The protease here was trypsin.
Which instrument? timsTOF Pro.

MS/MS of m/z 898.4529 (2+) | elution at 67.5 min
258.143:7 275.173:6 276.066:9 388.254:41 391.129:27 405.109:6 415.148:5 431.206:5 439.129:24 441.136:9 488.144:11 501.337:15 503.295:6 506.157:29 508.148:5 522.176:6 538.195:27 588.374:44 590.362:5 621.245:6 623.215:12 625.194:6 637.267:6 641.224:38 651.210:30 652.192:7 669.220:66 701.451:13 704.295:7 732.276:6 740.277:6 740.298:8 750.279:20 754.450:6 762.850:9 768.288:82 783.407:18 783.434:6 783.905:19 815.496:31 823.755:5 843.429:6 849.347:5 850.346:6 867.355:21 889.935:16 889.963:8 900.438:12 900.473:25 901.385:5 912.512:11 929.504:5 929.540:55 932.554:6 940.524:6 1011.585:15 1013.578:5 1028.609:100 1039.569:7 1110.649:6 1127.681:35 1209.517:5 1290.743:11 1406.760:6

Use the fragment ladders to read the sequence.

The precursor, m/z 898.4529 with charge state 2+, has neutral mass 1794.891 Da.

y series | from C-terminus | start H2O + H+ (19.018):
y2 275.173: +256.155 = perhaps K + Q (order unknown)
y3 388.254: +113.081 = L/I
y4 501.337: +113.083 = L/I
y5 588.374: +87.037 = S
y6 701.451: +113.077 = L/I
y7 815.496: +114.045 = N
y8 929.540: +114.044 = N
y9 1028.609: +99.069 = V
y10 1127.681: +99.072 = V
y11 1290.743: +163.062 = Y
The last y ion falls 505.16 short of MH+, which corresponds to an unassigned stretch

b series | from N-terminus | start H+ (1.007):
b 391.129: +390.122 = an unassigned stretch
b 506.157: +115.028 = D
b 669.220: +163.063 = Y
b 768.288: +99.068 = V
b 867.355: +99.067 = V

These steps get as far as [390.122]DYVVNNLSLL[256.155], leaving the gaps open. Leu and Ile weigh the same, so both are written L.

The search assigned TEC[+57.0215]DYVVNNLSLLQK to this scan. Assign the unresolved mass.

Gap 390.122 -> TEC[+57.0215] (390.121)
Gap 256.155 -> QK (256.154)
The peptide's calculated mass is 1794.882 Da.

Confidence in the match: secure, 99%
Peak labels:
- y2-NH3, 258.14
- y2, 275.17
- C[+57.0215]D internal, 276.07
- y3, 388.25
- b3, 391.13
- EC[+57.0215]D internal, 405.11
- C[+57.0215]DY internal, 439.13
- b4-H2O, 488.14
- y4, 501.34
- b4, 506.16
- C[+57.0215]DYV internal, 538.20
- y5, 588.37
- a5, 641.22
- b5-H2O, 651.21
- b5, 669.22
- y6, 701.45
- a6, 740.30
- b6-H2O, 750.28
- b6, 768.29
- y13^2, 783.41
- y13^2 M+1, 783.91
- y7, 815.50
- b7-H2O, 849.35
- b7, 867.36
- p-NH3^2, 889.94
- y8-NH3, 912.51
- y8, 929.54
- y9-NH3, 1011.59
- y9, 1028.61
- y10-NH3, 1110.65
- y10, 1127.68
- y11, 1290.74